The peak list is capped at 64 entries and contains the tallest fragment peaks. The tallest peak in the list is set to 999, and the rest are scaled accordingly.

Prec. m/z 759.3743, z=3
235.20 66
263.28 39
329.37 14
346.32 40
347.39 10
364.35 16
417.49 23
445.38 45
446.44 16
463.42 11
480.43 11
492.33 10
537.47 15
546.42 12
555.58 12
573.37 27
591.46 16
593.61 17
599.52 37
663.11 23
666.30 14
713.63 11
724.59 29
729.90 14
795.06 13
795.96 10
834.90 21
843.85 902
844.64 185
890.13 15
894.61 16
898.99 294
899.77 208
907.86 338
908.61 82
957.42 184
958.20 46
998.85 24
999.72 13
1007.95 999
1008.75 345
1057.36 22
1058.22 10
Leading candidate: YVTVQPYTSQSKDE(cam)IGFEK
Estimated confidence: 0.30
Competing matches: YVTVQPYTSQSKD(cam)EIGFEK (confidence 0.25); YVTVQPYTSQSKDEIGFE(cam)K (confidence 0.10)
Measured neutral mass: 2275.101 Da
Fragment matches (first sequence):
663.11  y11^2+
843.85  y14^2+
907.86  y15^2+
957.42  y16^2+
1007.95  y17^2+
263.28  b2
998.85  y17-H2O^2+
346.32  b3-H2O
445.38  b4-H2O
573.37  b5-H2O
235.20  a2
446.44  b4-H2O isotope

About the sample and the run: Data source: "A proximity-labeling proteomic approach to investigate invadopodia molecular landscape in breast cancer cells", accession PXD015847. Sample origin: Homo sapiens. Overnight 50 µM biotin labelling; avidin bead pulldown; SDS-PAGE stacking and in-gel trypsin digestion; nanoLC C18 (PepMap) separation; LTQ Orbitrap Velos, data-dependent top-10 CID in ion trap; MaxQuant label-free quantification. Recorded for this sample: strain: MDA-MB-231; material: cells; extract: avidin pulldown of biotinylated proteins. Digestion protease: trypsin. Instrument: LTQ Orbitrap Velos. Fragment m/z values are accurate only to about 0.5.